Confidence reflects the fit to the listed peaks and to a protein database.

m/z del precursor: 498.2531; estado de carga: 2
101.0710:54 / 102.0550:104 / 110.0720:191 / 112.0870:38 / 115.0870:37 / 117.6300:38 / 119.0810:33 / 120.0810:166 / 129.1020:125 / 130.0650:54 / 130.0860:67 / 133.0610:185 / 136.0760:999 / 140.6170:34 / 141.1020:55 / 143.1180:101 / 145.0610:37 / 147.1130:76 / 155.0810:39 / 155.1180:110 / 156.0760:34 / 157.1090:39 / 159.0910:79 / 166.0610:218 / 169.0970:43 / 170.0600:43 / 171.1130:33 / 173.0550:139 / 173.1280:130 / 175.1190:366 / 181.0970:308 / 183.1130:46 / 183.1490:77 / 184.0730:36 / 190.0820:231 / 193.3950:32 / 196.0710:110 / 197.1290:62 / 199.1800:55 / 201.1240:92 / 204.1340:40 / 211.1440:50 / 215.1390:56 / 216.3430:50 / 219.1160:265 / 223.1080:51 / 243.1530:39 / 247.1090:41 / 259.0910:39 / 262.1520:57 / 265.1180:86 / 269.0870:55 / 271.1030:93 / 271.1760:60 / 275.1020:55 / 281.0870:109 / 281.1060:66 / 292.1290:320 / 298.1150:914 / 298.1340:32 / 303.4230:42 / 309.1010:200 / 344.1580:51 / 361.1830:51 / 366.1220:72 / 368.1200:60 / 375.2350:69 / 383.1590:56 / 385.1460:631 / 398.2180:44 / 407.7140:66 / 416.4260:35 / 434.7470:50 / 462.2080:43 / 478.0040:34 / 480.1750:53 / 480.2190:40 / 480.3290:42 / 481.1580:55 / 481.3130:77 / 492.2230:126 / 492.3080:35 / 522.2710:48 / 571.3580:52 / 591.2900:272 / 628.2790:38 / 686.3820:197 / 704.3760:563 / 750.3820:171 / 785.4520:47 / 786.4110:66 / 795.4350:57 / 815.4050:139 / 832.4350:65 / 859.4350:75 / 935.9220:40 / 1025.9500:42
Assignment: YQIVMGER
Confidence: 0.99
Mods: none
Chemical formula: C43H70N12O13S
Theoretical neutral mass: 994.4906 Da
Explained intensity: 30%
Bonds covered: 6 of 7
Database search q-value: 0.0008
Protein: Probable chromosome-partitioning protein ParB (parB, P9WIJ9)
Location: 114-121
Fragment ions: 136.0760 = Imm-Y; 704.3760 = y6+; 175.1190 = y1+; 292.1290 = b2+; 591.2900 = y5+; 815.4050 = y7-NH3+; 492.2230 = y4+; 102.0550 = Imm-E; 407.7140 = y7-H2O++; 832.4350 = y7+; 275.1020 = b2-NH3+; 101.0710 = Imm-Q; 361.1830 = y3+; 344.1580 = y3-NH3+; 157.1090 = y1-H2O+; 112.0870 = Imm-R-NH3

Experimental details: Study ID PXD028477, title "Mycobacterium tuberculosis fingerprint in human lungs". The study's record names Homo sapiens and Mycobacterium tuberculosis H37Rv. Sample details: material: exhaled breath condensate; extract: total protein, trypsin digest. Digestion protease: trypsin. Instrument of acquisition: Q Exactive HF-X.